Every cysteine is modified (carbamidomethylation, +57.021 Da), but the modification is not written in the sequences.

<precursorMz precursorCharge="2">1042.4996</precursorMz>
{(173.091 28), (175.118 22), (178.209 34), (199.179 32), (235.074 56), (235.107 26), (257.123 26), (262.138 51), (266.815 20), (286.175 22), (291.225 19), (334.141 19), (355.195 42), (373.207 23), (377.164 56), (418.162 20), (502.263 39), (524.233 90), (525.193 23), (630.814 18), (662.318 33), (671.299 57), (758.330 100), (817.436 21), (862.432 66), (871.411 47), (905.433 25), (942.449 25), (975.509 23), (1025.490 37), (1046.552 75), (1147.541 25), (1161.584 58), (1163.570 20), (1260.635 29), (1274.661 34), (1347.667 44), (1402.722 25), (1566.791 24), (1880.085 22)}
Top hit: SM(+15.99)VNAYQIDAISIGNGTASR (99%)
Mods: oxidation on M2 | Monoisotopic mass: 2083.0004 Da | Mass error: -7.6 ppm | Intensity explained: 28% | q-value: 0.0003 | Protein: RNA binding S1 domain protein (Fjoh_1021, A5FL63) | Neutral mass: 2082.985 Da | Order not fixed by the main ion series: S1-M2, N4-Y6, S12-I13, G14-S19
Peaks accounted for:
y1: 175.118
b2: 235.074
b3: 334.141
y7: 662.318
y9: 862.432
y10: 975.509
y11: 1046.552
y12: 1161.584
y13: 1274.661
y14: 1402.722

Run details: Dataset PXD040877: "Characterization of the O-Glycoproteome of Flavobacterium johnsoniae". Sampled organism(s): Flavobacterium johnsoniae UW101. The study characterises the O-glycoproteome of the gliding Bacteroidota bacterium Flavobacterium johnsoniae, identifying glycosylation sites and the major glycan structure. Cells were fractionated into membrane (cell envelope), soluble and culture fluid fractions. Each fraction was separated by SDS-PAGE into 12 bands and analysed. Sample conditions: strain: UW101; material: soluble fraction; extract: SDS-PAGE gel bands, trypsin digest. Peptides were produced with trypsin as the protease. Mass spectrometer: Orbitrap Fusion Lumos.